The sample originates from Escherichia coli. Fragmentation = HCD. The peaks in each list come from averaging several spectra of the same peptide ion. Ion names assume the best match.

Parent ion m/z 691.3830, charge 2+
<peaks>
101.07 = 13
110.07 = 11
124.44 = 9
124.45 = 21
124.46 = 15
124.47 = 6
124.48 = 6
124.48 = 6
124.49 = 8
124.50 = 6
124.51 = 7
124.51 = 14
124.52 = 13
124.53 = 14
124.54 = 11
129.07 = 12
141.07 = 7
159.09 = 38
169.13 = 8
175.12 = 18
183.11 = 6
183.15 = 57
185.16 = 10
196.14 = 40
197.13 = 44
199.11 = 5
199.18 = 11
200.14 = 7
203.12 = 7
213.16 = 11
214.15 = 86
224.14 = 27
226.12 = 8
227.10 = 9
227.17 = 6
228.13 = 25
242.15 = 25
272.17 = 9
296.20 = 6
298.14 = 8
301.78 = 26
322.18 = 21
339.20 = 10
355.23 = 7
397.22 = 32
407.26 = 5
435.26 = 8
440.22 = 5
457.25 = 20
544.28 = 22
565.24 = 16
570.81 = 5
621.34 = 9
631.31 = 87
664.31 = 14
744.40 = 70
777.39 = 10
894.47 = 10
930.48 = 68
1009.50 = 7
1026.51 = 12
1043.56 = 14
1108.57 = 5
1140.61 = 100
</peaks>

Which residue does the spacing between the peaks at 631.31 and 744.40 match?
The interval measures 113.09 and matches leucine or isoleucine (L/I), residue mass 113.08.

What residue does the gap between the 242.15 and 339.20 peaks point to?
The gap amounts to 97.05; the matching residue is proline (P) at residue mass 97.05.

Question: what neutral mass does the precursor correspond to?
M = (m/z − 1.00728) × 2 = 1380.751 Da.

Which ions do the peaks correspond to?
* 1140.61 = y10
* 631.31 = y6
* 214.15 = a2
* 744.40 = y7
* 930.48 = y8
* 159.09 = immonium W
* 397.22 = int PLW
* 224.14 = b2-H2O
* 242.15 = b2
* 544.28 = y5
* 322.18 = b3-NH3
* 457.25 = y4
* 175.12 = y1
* 1043.56 = y9
* 101.07 = a1
* 339.20 = b3
* 621.34 = b5-NH3
* 435.26 = b4-NH3
* 440.22 = y4-NH3
* 570.81 = y10²⁺

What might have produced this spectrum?
- QLPLWLSSPANR - 99%

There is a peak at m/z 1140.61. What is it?
m/z 1140.61 is assigned as y10, that is, the last 10 residues (PLWLSSPANR), charge 1+.

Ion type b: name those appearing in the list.
b2 and b3.

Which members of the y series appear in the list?
y1, y4, y5, y6, y7, y8, y9 and y10.

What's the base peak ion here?
Peak at m/z 1140.61, assigned y10: the last 10 residues (PLWLSSPANR), charge 1+.